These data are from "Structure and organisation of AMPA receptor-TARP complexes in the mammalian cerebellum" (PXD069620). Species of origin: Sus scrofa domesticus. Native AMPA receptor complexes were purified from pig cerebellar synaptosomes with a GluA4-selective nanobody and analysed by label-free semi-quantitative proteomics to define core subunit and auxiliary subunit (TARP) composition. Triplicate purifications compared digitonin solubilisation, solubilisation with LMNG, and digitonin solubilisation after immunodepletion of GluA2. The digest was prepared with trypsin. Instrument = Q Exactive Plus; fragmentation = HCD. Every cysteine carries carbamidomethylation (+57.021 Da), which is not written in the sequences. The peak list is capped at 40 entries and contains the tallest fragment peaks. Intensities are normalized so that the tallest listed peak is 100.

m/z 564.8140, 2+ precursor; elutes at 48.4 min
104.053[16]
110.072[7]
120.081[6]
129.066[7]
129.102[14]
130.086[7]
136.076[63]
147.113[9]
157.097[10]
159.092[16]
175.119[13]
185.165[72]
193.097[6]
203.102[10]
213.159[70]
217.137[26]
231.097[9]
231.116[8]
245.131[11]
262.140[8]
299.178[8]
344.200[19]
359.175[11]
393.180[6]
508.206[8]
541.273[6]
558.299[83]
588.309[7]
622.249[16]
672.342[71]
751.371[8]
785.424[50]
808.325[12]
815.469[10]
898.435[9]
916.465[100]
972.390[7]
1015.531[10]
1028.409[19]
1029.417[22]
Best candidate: IVMLNPANTR, firm
Precursor error: +1.2 ppm
Neutral mass: 1127.613 Da
Cleavage: one end was not made by the enzyme
Stretches of unproven order: P6-T9
Assignments: y1 at 175.119, y5 at 558.299, y6 at 672.342, y7 at 785.424, y8 at 916.465, y9 at 1015.531, b2 at 213.159, b3 at 344.200, y5-NH3 at 541.273, a2 at 185.165, internal ML-CO at 217.137, internal VM at 231.116, internal ML at 245.131, internal MLN at 359.175, imm. M at 104.053